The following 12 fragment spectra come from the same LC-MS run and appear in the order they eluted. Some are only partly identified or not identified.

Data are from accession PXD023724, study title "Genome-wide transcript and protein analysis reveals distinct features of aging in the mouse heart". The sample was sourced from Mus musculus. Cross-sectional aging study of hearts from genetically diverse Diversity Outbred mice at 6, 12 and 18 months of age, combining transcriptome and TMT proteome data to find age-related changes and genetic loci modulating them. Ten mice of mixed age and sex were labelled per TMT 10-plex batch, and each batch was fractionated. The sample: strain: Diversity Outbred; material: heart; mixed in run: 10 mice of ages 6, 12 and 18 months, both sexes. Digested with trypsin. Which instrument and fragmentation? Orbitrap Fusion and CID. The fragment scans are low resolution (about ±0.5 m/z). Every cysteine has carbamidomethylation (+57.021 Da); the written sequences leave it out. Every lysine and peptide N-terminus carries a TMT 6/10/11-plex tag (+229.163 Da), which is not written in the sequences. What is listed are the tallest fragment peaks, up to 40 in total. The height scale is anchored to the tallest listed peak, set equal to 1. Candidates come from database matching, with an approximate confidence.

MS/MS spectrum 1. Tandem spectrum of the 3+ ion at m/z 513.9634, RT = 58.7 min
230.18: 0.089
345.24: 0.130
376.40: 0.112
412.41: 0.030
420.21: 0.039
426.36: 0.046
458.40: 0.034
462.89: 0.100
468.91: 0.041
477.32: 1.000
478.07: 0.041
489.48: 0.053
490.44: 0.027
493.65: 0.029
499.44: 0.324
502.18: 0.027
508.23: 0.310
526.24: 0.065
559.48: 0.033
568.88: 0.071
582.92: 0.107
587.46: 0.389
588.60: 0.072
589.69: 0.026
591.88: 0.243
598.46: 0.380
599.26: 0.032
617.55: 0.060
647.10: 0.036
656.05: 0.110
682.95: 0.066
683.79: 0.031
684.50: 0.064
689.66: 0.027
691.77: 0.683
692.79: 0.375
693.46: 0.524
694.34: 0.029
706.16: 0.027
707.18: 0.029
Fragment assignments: none made
Rank 1: unidentified
Measured neutral mass: 1538.868 Da

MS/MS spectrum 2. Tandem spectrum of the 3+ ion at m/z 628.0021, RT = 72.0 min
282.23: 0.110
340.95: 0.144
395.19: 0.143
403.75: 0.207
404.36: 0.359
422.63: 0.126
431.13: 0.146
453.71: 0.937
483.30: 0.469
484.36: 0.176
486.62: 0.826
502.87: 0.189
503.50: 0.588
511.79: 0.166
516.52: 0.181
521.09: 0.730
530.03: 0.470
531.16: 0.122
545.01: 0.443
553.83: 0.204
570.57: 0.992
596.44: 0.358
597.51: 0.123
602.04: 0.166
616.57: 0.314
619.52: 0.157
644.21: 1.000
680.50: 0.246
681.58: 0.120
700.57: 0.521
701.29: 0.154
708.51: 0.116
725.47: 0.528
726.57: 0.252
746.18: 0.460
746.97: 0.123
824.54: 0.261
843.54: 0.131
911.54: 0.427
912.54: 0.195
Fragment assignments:
340.95  b4^2
422.63  b5^2
483.30  y4
484.36  y4 iso1
486.62  b6^2
530.03  b7^2
570.57  b8-H2O^2
596.44  y5
597.51  y5 iso1
602.04  y10^2
644.21  b9^2
680.50  b4
681.58  b4 iso1
700.57  b10^2
725.47  y6
726.57  y6 iso1
824.54  y7
843.54  b5
911.54  y8
912.54  y8 iso1
Rank 1: LHTVYQSVELPETH (prob. 0.99)
Taxon: Mus musculus | Measured neutral mass: 1880.984 Da

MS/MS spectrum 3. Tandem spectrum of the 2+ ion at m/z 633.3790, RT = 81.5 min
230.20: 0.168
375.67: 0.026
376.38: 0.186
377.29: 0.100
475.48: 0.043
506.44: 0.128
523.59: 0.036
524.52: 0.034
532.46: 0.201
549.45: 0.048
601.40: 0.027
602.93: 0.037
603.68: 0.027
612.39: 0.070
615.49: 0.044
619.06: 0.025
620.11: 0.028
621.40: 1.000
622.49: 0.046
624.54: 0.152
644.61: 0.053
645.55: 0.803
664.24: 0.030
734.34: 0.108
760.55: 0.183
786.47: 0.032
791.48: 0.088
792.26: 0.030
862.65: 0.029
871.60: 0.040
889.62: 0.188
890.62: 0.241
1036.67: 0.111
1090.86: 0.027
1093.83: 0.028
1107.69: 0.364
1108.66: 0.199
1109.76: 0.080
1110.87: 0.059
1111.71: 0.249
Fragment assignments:
376.38  y1
377.29  b1
475.48  y2
506.44  b2
532.46  y3
621.40  b3
622.49  b3 iso1
624.54  precursor-H2O^2
645.55  y4
734.34  b4
760.55  y5
791.48  b5
862.65  a6
871.60  y6-H2O
889.62  y6
890.62  b6
Rank 1: FEDLGVK (prob. 0.99)
Taxon: Mus musculus | Measured neutral mass: 1264.743 Da

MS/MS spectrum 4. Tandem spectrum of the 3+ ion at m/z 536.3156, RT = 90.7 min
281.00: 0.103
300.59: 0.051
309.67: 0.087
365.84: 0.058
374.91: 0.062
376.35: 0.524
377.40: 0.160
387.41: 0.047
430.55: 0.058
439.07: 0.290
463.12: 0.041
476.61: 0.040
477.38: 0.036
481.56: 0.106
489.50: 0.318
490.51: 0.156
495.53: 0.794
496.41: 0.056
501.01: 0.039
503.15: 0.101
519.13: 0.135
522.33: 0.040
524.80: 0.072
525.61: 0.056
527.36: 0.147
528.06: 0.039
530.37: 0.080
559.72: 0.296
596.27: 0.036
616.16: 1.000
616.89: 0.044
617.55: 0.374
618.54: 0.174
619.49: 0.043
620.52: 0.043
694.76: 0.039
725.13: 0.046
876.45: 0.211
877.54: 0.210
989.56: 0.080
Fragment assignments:
376.35  y1
377.40  y1 iso1
430.55  y5^2
439.07  b5^2
489.50  y2
495.53  b6^2
530.37  precursor-H2O^3
559.72  b7^2
616.16  b8^2
617.55  y3
618.54  y3 iso1
876.45  b5
989.56  b6
Rank 1: M[+15.9949]EIQEIQLK as its M+1 isotope (prob. 0.90)
Measured neutral mass: 1605.925 Da (M+1 peak)

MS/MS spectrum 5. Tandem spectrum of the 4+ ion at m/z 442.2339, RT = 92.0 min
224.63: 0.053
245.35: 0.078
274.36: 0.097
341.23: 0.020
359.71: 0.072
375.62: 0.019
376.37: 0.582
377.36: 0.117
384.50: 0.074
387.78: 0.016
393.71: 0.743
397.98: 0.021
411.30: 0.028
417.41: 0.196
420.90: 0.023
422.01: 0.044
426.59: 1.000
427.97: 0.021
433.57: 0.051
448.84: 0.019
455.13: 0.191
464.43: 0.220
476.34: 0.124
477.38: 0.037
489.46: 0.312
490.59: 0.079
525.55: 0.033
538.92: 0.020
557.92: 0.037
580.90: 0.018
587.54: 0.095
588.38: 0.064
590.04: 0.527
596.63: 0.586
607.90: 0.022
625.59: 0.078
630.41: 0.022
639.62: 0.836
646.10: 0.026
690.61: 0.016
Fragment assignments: none made
Rank 1: unassigned
Measured neutral mass: 1764.906 Da

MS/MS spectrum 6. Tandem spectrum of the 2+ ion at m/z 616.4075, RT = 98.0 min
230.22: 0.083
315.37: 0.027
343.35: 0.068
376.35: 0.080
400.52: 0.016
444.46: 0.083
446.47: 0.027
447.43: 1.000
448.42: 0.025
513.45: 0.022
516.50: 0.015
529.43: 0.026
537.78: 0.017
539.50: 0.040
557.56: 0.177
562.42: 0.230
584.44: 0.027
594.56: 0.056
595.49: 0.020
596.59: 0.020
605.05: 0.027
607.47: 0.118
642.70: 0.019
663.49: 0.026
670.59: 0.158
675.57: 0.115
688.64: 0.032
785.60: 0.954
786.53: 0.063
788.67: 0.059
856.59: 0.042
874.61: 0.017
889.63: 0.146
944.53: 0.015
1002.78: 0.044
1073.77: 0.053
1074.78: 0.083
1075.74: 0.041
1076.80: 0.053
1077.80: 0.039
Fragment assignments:
315.37  a1
343.35  b1
376.35  y1
444.46  b2
447.43  y2
448.42  y2 iso1
529.43  a3
539.50  b3-H2O
557.56  b3
562.42  y3
607.47  precursor-H2O^2
670.59  b4
675.57  y4
785.60  b5
786.53  b5 iso1
788.67  y5
856.59  b6
889.63  y6
Rank 1: LTLLN[+0.9840]AK (prob. 0.99)
Taxon: Mus musculus | Measured neutral mass: 1230.800 Da

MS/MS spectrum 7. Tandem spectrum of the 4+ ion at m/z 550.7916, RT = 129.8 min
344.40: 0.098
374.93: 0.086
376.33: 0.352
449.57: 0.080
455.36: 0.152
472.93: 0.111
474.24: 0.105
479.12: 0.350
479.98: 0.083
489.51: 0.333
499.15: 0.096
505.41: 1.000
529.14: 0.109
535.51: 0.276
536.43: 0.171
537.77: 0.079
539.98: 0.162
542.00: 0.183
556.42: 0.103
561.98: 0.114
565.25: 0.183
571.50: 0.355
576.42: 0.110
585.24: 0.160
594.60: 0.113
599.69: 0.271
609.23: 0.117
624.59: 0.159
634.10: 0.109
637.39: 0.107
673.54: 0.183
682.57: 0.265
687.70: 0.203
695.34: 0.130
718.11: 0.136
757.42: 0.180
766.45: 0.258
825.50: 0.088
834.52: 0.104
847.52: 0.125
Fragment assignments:
376.33  y1
474.24  b2
489.51  y2
624.59  b9^2
634.10  y9^2
637.39  b3
682.57  y10^2
687.70  y4
718.11  y11^2
757.42  b11^2
766.45  b4
Rank 1: DEYEAPTIVLDPTIK + a calcium ion in place of two protons (+37.947 Da) (site open) (prob. 0.90)
Taxon: Mus musculus | Measured neutral mass: 2199.137 Da

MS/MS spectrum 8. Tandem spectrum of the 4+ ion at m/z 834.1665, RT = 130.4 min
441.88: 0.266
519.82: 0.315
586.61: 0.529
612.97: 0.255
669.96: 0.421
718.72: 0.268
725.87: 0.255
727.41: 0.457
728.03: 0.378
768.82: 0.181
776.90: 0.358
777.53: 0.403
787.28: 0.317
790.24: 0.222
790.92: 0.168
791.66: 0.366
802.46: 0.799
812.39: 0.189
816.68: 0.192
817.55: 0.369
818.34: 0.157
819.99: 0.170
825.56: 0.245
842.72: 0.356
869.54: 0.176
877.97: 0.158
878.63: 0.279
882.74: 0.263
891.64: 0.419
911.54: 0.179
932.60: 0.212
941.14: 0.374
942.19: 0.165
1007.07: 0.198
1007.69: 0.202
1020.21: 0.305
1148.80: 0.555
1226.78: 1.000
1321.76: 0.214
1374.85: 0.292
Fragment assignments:
441.88  y6^2
519.82  y7^2
586.61  y3
612.97  y8^2
669.96  y9^2
725.87  b11^2
727.41  y10^2
776.90  y11^2
802.46  b5-H2O
842.72  y12^2
877.97  y13^2
882.74  y6 or b14-H2O^2
891.64  b14^2
941.14  b15^2
1007.07  y15^2
1148.80  b18^2
1226.78  b19^2
1321.76  y9-NH3 or b10
1374.85  b22^2
Rank 1: TLNFN[+0.9840]EEGDAEEAMVDNWRPAQPLK (prob. 0.50) or TLN[+0.9840]FNEEGDAEEAMVDNWRPAQPLK (prob. 0.45)
Taxon: Mus musculus | Measured neutral mass: 3332.637 Da

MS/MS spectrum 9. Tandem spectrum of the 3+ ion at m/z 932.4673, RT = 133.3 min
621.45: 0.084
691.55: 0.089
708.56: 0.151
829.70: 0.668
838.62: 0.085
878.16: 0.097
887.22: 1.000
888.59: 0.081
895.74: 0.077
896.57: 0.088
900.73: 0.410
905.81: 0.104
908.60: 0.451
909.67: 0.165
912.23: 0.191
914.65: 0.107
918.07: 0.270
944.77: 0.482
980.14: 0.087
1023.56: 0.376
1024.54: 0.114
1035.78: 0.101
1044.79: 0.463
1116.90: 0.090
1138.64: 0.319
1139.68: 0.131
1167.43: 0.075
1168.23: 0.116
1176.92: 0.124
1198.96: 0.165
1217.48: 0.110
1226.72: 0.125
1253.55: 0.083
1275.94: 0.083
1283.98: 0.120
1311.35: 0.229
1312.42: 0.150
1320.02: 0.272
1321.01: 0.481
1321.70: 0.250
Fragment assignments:
691.55  b4
708.56  y6
829.70  b13^2
878.16  b14-H2O^2
887.22  b14^2
888.59  b6-NH3
905.81  b6
908.60  y8
909.67  y8 iso1
944.77  b15^2
980.14  b16^2
1023.56  y9
1024.54  y9 iso1
1035.78  b17-H2O^2
1044.79  b17^2
1138.64  y10
1139.68  y10 iso1
1167.43  b19-H2O^2
1176.92  b19^2
1198.96  y21^2
1275.94  b21^2
1311.35  b22^2
Rank 1: GLYQLTINSVTTDDDAEYTVVAR with a sodium ion in place of a proton (+21.982 Da); the site is not settled (prob. 0.40)
Measured neutral mass: 2794.380 Da

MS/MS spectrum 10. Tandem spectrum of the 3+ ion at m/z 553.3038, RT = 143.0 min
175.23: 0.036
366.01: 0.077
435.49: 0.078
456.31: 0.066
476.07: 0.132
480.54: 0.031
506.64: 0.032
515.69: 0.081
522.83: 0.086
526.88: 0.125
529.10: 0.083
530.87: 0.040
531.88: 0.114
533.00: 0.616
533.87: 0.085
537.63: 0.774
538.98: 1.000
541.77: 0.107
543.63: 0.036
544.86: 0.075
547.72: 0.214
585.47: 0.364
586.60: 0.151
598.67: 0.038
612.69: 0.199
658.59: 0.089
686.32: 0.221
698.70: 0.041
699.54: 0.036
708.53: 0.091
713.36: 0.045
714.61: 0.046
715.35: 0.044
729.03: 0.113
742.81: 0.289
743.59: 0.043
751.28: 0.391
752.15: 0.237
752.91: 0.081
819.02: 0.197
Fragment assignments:
175.23  y1
366.01  y6^2
435.49  y3
537.63  y9^2
547.72  precursor-H2O^3
585.47  b3
612.69  b9^2
658.59  y11^2
686.32  b10^2
698.70  b4
742.81  b11^2
Rank 1: LLEITEGSEFLR, carrying a sodium ion in place of a proton (+21.982 Da) at an undetermined site (prob. 0.90)
Taxon: Mus musculus | Measured neutral mass: 1656.890 Da

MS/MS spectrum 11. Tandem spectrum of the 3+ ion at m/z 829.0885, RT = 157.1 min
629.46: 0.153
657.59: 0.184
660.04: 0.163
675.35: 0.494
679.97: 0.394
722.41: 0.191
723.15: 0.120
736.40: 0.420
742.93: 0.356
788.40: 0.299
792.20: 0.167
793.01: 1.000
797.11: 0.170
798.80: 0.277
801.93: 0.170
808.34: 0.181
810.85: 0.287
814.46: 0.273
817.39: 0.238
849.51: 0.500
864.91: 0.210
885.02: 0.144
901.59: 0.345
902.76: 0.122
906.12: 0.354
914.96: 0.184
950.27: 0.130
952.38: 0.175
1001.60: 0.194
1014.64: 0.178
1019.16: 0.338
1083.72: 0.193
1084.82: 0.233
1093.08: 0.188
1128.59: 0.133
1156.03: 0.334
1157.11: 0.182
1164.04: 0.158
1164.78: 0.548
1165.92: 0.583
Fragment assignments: none made
Rank 1: not identified
Measured neutral mass: 2484.244 Da

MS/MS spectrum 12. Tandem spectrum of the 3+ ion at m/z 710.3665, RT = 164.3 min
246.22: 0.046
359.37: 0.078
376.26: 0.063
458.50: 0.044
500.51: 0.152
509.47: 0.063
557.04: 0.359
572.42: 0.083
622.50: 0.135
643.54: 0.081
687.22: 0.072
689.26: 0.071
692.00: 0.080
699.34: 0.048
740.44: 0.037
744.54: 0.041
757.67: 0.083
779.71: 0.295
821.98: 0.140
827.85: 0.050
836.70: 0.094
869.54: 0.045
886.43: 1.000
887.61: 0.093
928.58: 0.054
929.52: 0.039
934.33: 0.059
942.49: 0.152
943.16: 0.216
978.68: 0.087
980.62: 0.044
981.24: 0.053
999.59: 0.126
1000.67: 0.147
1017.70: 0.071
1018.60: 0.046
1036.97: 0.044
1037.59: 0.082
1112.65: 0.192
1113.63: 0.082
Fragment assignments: none made
Rank 1: unknown
Measured neutral mass: 2128.078 Da